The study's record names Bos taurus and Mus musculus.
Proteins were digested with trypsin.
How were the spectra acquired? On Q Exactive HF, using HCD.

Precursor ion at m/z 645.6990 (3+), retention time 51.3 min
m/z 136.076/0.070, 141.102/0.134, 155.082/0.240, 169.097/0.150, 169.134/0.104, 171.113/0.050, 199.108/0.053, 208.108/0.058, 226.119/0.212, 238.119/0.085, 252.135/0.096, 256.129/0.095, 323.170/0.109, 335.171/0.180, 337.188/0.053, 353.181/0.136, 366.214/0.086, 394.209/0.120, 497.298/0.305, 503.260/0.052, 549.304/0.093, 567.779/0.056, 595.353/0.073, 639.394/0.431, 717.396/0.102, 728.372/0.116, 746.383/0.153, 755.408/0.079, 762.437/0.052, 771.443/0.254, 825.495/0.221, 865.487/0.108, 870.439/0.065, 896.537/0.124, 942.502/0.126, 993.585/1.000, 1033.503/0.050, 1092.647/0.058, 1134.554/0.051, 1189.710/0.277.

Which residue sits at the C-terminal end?
Lysine (K)

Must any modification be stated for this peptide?
None.

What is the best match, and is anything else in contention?
1) GPAPAPGPTPVPASVPRPAAK - 0.98

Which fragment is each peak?
141.102 is PA-28 internal | 155.082 is b2 | 169.097 is PA internal | 171.113 is PT-28 internal | 199.108 is PT internal | 208.108 is b3-18 | 226.119 is b3 | 238.119 is GPT-18 internal | 252.135 is PGP internal | 256.129 is GPT internal | 323.170 is b4 | 337.188 is PAPA internal | 353.181 is PGPT internal | 366.214 is a5 | 394.209 is b5 | 497.298 is y10^2+ | 549.304 is PGPTPV internal | 595.353 is y12^2+ | 639.394 is y6 | 728.372 is b9-18 | 746.383 is b9 | 762.437 is y16-18^2+ | 771.443 is y16^2+ | 825.495 is y8 | 896.537 is y9 | 942.502 is b11 | 993.585 is y10 | 1092.647 is y11 | 1189.710 is y12

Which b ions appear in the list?
b2, b3, b4, b5, b9 and b11.

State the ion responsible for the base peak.
Ion y10 is the peak at m/z 993.585: the last 10 residues (PASVPRPAAK), charge 1+.

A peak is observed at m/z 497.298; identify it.
m/z 497.298 is due to y10^2+, that is, the last 10 residues (PASVPRPAAK), charge 2+.

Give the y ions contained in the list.
y6, y8, y9, y10, y11, y12 and y16.